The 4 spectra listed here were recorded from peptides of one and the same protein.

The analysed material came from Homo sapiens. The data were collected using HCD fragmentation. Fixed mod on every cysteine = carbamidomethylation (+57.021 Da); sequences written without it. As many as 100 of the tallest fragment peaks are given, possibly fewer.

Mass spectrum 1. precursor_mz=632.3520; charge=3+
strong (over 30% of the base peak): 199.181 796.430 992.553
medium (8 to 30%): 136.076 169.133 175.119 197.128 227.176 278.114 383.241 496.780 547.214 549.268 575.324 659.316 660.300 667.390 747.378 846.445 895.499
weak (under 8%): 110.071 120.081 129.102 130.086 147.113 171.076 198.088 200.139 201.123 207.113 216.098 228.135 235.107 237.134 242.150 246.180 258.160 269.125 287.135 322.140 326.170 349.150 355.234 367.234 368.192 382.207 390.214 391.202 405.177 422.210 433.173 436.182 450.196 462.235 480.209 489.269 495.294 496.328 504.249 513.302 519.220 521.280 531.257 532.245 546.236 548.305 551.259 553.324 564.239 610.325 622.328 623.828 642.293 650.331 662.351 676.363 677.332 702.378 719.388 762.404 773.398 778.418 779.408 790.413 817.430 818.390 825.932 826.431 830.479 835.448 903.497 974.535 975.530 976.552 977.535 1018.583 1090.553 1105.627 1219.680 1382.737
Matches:
#1 LIQSAYNLPVEGNIHVK (prob. 99%)
Ion assignments: {"y(1) +K": 147.113, "y(2) +V": 246.180, "y(3) +H": 383.241, "y(4) +I": 496.328, "y(6) +GN": 667.390, "y(7) +E": 796.430, "y(8) +V": 895.499, "y(9) +P": 992.553, "y(9)(2+)": 496.780, "y(10) +L": 1105.627, "y(10)(2+)": 553.324, "y(11) +N": 1219.680, "y(12) +Y": 1382.737, "b(2) +LI": 227.176, "b(3) +Q": 355.234, "b(5) +SA": 513.302, "b(6) +Y": 676.363, "b(7) +N": 790.413, "b(8) +L": 903.497, "y(1)-H2O": 129.102, "y(1)-NH3": 130.086, "y(7)-H2O": 778.418, "y(7)-NH3": 779.408, "y(9)-H2O": 974.535, "y(9)-NH3": 975.530, "y(14)-NH3(2+)": 762.404, "y(15)-H2O(2+)": 825.932, "y(15)-NH3(2+)": 826.431, "b(5)-H2O": 495.294, "a(2)": 199.181, "internal PV-CO": 169.133, "internal PV": 197.128, "internal QS-H2O": 198.088, "internal NL-CO": 200.139, "internal AY-CO": 207.113, "internal QS": 216.098, "internal NL": 228.135, "internal AY": 235.107, "internal HV": 237.134, "internal IQ": 242.150, "internal QSA-H2O": 269.125, "internal YN": 278.114, "internal QSA": 287.135, "internal SAY": 322.140, "internal PVE": 326.170, "internal AYN": 349.150, "internal SAYN": 436.182, "internal QSAY": 450.196, "internal AYNL": 462.235, "H immonium": 110.071, "Y immonium": 136.076}

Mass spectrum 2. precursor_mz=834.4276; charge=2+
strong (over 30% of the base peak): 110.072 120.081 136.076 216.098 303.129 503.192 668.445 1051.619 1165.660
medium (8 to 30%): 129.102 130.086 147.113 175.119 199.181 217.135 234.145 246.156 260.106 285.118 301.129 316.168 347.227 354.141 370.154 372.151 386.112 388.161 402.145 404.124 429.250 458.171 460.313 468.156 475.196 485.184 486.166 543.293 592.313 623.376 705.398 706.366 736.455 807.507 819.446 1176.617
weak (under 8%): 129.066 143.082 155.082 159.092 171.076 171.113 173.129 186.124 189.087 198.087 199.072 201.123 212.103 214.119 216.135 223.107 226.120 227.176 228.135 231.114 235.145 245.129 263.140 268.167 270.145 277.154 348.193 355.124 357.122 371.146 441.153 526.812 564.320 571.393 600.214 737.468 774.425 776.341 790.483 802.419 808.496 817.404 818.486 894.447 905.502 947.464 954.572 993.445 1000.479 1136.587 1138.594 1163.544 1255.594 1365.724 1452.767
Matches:
#1 [+42.0106]-NSCVNPFALYLLSK (prob. 99%)
Ion assignments: {"y(1) +K": 147.113, "y(2) +S": 234.145, "y(3) +L": 347.227, "y(4) +L": 460.313, "y(5) +Y": 623.376, "y(6) +L": 736.455, "y(8) +FA": 954.572, "y(9) +P": 1051.619, "y(10) +N": 1165.660, "b(3) +[+42.0106]-NSC": 404.124, "b(4) +V": 503.192, "y(1)-H2O": 129.102, "y(1)-NH3": 130.086, "y(2)-H2O": 216.135, "b(3)-H2O": 386.112, "b(4)-H2O": 485.184, "b(4)-NH3": 486.166, "b(5)-NH3": 600.214, "a(1)": 129.066, "a(2)": 216.098, "a(4)": 475.196, "internal LS-CO": 173.129, "internal VN-CO": 186.124, "internal LL-CO": 199.181, "internal LS": 201.123, "internal NP": 212.103, "internal VN": 214.119, "internal PF-CO": 217.135, "internal LL": 227.176, "internal PF": 245.129, "internal CV": 260.106, "internal LY": 277.154, "internal PFA": 316.168, "internal ALY": 348.193, "internal PFAL": 429.250, "internal PFALY": 592.313, "internal PFALYL": 705.398, "F immonium": 120.081, "Y immonium": 136.076}

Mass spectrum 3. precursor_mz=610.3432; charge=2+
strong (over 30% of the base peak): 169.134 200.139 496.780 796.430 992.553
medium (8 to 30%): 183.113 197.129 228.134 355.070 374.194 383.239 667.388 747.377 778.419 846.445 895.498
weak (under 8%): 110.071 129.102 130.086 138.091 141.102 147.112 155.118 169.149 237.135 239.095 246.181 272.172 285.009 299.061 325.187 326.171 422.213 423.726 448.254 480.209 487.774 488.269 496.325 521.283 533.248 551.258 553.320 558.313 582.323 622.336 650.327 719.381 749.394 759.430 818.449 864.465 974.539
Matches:
#1 NLPVEGNIHVK (prob. 99%)
Ion assignments: {"y(1) +K": 147.112, "y(2) +V": 246.181, "y(3) +H": 383.239, "y(4) +I": 496.325, "y(6) +GN": 667.388, "y(7) +E": 796.430, "y(8) +V": 895.498, "y(8)(2+)": 448.254, "y(9) +P": 992.553, "y(9)(2+)": 496.780, "y(10)(2+) +L": 553.320, "b(2) +NL": 228.134, "b(3) +P": 325.187, "y(1)-H2O": 129.102, "y(1)-NH3": 130.086, "y(7)-H2O": 778.419, "y(9)-H2O": 974.539, "y(9)-H2O(2+)": 487.774, "y(9)-NH3(2+)": 488.269, "a(2)": 200.139, "internal PV-CO": 169.134, "internal PV": 197.129, "internal HV": 237.135, "internal PVE": 326.171, "internal GNIH": 422.213, "H immonium": 110.071}

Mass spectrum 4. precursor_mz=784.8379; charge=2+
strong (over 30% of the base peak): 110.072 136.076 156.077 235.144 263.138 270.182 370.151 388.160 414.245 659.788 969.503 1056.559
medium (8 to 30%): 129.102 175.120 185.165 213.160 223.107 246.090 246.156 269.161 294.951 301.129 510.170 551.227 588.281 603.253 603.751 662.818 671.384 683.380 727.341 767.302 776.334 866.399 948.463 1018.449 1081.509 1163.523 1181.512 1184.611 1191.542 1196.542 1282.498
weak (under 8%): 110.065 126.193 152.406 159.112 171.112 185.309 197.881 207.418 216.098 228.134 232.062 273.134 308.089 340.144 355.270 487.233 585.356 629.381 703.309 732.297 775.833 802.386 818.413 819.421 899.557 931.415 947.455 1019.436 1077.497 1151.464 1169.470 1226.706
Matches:
#1 SYHYSEVDTSMLH (prob. 99%)
Ion assignments: {"y(1) +H": 156.077, "y(2) +L": 269.161, "y(4) +SM": 487.233, "y(5) +T": 588.281, "y(6) +D": 703.309, "y(7) +V": 802.386, "y(8) +E": 931.415, "y(9) +S": 1018.449, "y(10) +Y": 1181.512, "y(11)(2+) +H": 659.788, "b(3) +SYH": 388.160, "b(4) +Y": 551.227, "b(6) +SE": 767.302, "b(10)": 1169.470, "b(3)-H2O": 370.151, "b(10)-H2O": 1151.464, "b(11)-H2O": 1282.498, "a(2)": 223.107, "precursor-H2O(2+)": 775.833, "precursor-NH3(2+)": 776.334, "internal YH-CO": 273.134, "internal YH": 301.129, "H immonium": 110.072, "Y immonium": 136.076}

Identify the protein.
Gastrin-releasing peptide receptor (GRPR, P30550).

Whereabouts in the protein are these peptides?
LIQSAYNLPVEGNIHVK (237-253), NLPVEGNIHVK (243-253), SYHYSEVDTSMLH (288-300), NSCVNPFALYLLSK (314-327).

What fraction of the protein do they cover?
Covered residues: 44/384 (11%).